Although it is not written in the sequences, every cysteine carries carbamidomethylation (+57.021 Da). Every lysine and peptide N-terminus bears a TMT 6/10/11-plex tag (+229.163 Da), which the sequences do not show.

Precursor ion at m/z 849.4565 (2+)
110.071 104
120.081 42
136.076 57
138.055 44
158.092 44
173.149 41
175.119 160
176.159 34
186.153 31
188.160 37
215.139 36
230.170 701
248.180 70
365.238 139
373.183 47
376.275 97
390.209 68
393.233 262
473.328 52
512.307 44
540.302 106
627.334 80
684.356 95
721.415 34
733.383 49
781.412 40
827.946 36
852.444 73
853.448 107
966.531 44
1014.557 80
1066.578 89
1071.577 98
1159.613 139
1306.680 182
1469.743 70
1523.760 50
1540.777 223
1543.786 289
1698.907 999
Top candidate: YFSGPAITLENTR, 99%
Modifications: only the fixed ones
Precursor error: -0.2 ppm
Protein: Ubiquitin conjugation factor E4 B (UBE4B, O95155)
Protein's organism: Homo sapiens
Precursor neutral mass: 1696.898 Da
Ions assigned: 120.08 imm F, 136.08 imm Y, 158.09 y1-NH3, 175.12 y1, 230.17 whole tag, 365.24 a1, 373.18 y3-NH3, 390.21 y3, 393.23 b1, 512.31 a2, 540.30 b2, 627.33 b3, 684.36 b4, 733.38 y6, 781.41 b5, 852.44 b6, 1014.56 y9, 1066.58 b8, 1071.58 y10

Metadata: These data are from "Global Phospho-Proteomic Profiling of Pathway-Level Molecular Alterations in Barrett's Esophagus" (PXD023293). The origin of the sample is Homo sapiens. Sample details: material: esophageal biopsy; multiplexed: Barrett's esophagus, paired adjacent normal and non-Barrett's control biopsies. The protein sample was treated with trypsin for digestion. Measurements were performed with Q Exactive HF-X as the instrument. Fragment m/z values are singly charged equivalents where a charge could be assigned, and as recorded otherwise.